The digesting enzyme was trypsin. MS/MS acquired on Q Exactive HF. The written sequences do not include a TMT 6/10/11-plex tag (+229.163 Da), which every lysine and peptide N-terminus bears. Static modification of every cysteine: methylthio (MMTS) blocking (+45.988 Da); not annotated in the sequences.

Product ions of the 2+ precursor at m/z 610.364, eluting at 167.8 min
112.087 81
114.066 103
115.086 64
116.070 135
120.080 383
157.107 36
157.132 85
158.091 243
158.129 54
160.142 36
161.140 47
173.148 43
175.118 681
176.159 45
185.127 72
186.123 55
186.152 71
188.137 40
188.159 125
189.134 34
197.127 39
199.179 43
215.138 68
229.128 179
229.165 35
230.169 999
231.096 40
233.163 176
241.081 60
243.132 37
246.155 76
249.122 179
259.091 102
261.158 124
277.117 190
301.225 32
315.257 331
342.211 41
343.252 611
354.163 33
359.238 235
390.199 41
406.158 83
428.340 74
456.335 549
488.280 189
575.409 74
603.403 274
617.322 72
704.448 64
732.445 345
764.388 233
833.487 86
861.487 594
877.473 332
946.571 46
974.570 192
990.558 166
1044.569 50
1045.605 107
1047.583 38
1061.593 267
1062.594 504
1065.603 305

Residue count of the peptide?
A total of 8 residues.

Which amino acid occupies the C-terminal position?
R, arginine.

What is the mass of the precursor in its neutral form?
The expression (m/z − 1.00728) × 2 evaluates to 1218.713 Da.

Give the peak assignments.
y_1: 175.118
y_2: 246.155
y_3: 359.238
y_4: 488.280
y_5: 617.322
y_6: 764.388
y_7: 877.473
b_1: 343.252
b_2: 456.335
b_3: 603.403
b_4: 732.445
b_5: 861.487
b_6: 974.570
b_7: 1045.605
y_1-H2O: 157.107
y_1-NH3: 158.091
y_2-NH3: 229.128
y_3-NH3: 342.211
a_1: 315.257
a_2: 428.340
a_3: 575.409
a_4: 704.448
a_5: 833.487
a_6: 946.571
internal LA-CO: 157.132
internal LA: 185.127
internal EL-CO: 215.138
internal EE-CO: 231.096
internal LF-CO: 233.163
internal EE-H2O: 241.081
internal EL: 243.132
internal FE-CO: 249.122
internal EE: 259.091
internal LF: 261.158
internal FE: 277.117
internal LFE: 390.199
internal FEE: 406.158
Imm-R-NH3: 112.087
Imm-F: 120.080
whole tag: 230.169

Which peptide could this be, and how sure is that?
{"LLFEELAR": 0.99}